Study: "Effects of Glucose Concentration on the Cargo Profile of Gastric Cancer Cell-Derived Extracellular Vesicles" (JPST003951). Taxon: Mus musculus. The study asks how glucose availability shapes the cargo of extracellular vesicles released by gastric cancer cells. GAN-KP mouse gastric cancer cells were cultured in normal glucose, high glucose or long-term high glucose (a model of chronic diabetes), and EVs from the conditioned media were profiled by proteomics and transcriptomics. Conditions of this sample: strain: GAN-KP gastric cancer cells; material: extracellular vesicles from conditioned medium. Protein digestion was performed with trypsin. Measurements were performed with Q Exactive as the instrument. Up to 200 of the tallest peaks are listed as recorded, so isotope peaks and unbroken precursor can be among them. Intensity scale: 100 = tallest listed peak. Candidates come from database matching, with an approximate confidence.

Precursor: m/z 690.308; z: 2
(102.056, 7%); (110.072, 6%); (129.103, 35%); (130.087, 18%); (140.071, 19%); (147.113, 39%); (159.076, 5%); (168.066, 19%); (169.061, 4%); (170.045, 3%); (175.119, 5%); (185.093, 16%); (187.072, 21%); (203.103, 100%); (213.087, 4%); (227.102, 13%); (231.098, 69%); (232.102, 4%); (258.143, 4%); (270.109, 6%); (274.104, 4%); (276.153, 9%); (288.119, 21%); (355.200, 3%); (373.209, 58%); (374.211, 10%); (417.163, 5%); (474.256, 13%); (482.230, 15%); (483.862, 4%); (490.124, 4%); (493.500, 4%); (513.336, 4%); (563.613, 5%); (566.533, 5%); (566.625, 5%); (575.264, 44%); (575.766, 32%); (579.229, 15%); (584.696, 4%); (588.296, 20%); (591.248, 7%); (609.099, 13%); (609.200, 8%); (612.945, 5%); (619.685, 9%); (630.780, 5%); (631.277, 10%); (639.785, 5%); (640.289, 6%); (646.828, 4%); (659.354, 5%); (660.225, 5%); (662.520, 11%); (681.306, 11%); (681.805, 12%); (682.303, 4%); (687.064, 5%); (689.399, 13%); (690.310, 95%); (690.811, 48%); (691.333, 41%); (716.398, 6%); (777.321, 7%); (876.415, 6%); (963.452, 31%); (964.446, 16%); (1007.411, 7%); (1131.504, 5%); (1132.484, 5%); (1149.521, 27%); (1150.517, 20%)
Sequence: TEGESC(cam)KNTPEK - very strong
Elemental formula: C54H90N16O24S | Share of listed intensity explained: 76% | Source protein: Serotransferrin (TF, Q29443) | Position in protein: 436-447 | Observed mass: 1378.601 Da
Peak labels: 203.103 is a(2), 690.310 is parent^2, 231.098 is b(2), 373.209 is y(3), 690.811 is parent^2 isotope, 575.264 is y(10)^2, 147.113 is y(1), 129.103 is y(1)-18, 575.766 is y(10)^2 isotope, 963.452 is y(8), 1149.521 is y(10), 288.119 is b(3), 187.072 is internal EG, 588.296 is y(5), 1150.517 is y(10) isotope, 130.087 is y(1)-17, 482.230 is y(8)^2, 227.102 is internal PE, 474.256 is y(4), 681.805 is parent-18^2 isotope, 681.306 is parent-18^2, 631.277 is y(11)-17^2, 374.211 is y(3) isotope, 276.153 is y(2), 1007.411 is b(9), 102.056 is imm(E), 716.398 is y(6), 270.109 is b(3)-18, 640.289 is y(11)^2 isotope, 639.785 is y(11)^2, 1132.484 is y(10)-17, 417.163 is b(4), 159.076 is internal EG-28, 1131.504 is y(10)-18, 630.780 is y(11)-18^2, 213.087 is b(2)-18, 274.104 is internal GES, 232.102 is b(2) isotope, 682.303 is parent-18^2 2nd isotope, 258.143 is y(2)-18, 169.061 is internal EG-18, 355.200 is y(3)-18